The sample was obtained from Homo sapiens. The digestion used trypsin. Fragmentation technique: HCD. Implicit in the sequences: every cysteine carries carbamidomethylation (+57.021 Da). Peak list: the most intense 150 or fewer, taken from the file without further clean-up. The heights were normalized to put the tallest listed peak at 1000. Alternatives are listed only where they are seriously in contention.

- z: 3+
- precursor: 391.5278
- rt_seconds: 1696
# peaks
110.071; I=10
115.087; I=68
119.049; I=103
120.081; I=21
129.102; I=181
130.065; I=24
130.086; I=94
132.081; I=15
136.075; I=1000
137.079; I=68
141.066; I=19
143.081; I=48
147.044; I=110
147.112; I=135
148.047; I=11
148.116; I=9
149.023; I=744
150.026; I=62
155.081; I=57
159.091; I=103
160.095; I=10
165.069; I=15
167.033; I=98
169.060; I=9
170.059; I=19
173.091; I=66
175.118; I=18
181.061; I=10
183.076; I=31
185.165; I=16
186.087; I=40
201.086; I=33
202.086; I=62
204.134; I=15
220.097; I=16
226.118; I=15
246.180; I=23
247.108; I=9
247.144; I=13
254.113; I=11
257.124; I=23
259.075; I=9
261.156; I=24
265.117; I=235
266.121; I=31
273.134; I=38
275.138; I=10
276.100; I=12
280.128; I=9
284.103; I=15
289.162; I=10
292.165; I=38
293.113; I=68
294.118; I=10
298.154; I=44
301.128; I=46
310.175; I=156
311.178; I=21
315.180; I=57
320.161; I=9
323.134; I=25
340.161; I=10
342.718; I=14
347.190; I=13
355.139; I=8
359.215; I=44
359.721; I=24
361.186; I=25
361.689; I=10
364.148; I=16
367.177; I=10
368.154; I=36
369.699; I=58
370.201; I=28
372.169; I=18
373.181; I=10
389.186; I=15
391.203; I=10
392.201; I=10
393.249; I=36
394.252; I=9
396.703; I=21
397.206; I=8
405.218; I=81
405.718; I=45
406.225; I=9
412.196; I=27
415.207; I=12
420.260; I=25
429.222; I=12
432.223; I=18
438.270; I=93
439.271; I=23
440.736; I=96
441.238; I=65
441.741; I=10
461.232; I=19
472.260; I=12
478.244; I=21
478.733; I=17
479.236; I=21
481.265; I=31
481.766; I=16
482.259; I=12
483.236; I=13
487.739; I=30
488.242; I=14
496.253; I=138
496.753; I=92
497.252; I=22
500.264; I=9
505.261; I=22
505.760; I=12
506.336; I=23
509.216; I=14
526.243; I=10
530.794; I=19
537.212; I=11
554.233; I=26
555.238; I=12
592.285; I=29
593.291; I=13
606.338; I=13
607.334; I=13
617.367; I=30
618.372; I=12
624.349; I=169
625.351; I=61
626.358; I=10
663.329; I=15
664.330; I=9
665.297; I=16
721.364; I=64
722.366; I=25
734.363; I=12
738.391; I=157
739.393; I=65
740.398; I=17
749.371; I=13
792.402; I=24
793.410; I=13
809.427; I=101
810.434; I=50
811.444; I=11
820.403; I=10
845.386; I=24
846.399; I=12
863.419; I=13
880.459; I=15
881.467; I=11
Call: YEAANWKYK 99%
Modifications: none
Chemical formula: C56H77N13O15
Theoretical neutral mass: 1171.5662 Da
Intensity explained: 64%
Fragment assignments:
136.075 Y immonium
265.117 a2
129.102 y1-H2O
624.349 y4
738.391 y5
310.175 y2
496.253 y8-H2O²⁺
147.112 y1
159.091 W immonium
809.427 y6
440.736 y7²⁺
130.086 y1-NH3
438.270 y3
496.753 y8-H2O²⁺+i
405.218 y6²⁺
137.079 Y immonium+i
293.113 b2
115.087 internal AA-CO
173.091 internal EA-CO
739.393 y5+i
441.238 y7²⁺+i
721.364 y5-NH3
625.351 y4+i
369.699 y5²⁺
315.180 internal WK
810.434 y6+i
143.081 internal AA
301.128 internal NW
405.718 y6²⁺+i
186.087 internal AN
273.134 internal NW-CO
292.165 y2-H2O
201.086 internal EA
266.121 a2+i
183.076 internal EA-H2O
592.285 internal NWKY
370.201 y5²⁺+i
722.366 y5-NH3+i
420.260 y3-H2O
361.186 y5-NH3²⁺
792.402 y6-NH3
845.386 b7-H2O
439.271 y3+i
257.124 internal AAN
497.252 y8-H2O²⁺+2i
505.261 y8²⁺
478.244 internal WKY
311.178 y2+i
396.703 y6-NH3²⁺
432.223 y7-NH3²⁺
740.398 y5+2i
364.148 b3
880.459 y7
606.338 y4-H2O
793.410 y6-NH3+i
593.291 internal NWKY+i
429.222 internal NWK
505.760 y8²⁺+i
811.444 y6+2i
881.467 y7+i
361.689 y5-NH3²⁺+i
441.741 y7²⁺+2i
626.358 y4+2i
160.095 W immonium+i
294.118 b2+i
148.116 y1+i
397.206 y6-NH3²⁺+i